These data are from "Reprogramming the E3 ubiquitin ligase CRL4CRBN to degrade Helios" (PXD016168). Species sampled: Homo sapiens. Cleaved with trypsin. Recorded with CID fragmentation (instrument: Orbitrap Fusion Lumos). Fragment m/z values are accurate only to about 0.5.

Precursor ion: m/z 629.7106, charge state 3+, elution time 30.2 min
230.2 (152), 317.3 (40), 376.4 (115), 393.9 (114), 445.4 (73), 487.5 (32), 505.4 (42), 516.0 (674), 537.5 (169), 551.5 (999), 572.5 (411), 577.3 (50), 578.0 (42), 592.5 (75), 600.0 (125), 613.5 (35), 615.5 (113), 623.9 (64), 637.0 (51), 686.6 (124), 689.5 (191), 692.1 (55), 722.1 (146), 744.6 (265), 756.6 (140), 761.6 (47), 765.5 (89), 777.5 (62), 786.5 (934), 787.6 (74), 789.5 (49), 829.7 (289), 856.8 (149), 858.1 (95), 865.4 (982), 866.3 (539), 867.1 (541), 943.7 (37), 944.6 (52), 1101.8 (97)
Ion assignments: 376.4: y1 +K[TMT6plex], 505.4: y2 +E, 592.5: y3 +S, 689.5: y4 +P, 786.5: y5 +P, 393.9: y5^2, 572.5: y6^2 +K[TMT6plex], 637.0: y7^2 +E, 686.6: y8^2 +V, 722.1: y9^2 +A, 317.3: b1 +[TMT6plex]-S, 445.4: b2 +Q, 615.5: b4 +AV, 744.6: b5 +E, 1101.8: b6 +K[TMT6plex], 551.5: b6^2, 600.0: b7^2 +P, 692.1: b9^2 +PS, 756.6: b10^2 +E, 487.5: y2-H2O, 623.9: precursor-H2O^3, 787.6: y5 iso1
Likeliest peptide: [TMT6plex]-SQAVEK[TMT6plex]PPSEK[TMT6plex], firm
Formula: C75[13C]12H146N17[15N]3O25
Mass error: +1.0 ppm
Explained intensity: 51%
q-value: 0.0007
Protein: Centromere protein V (CENPV, Q7Z7K6)
Observed mass: 1886.110 Da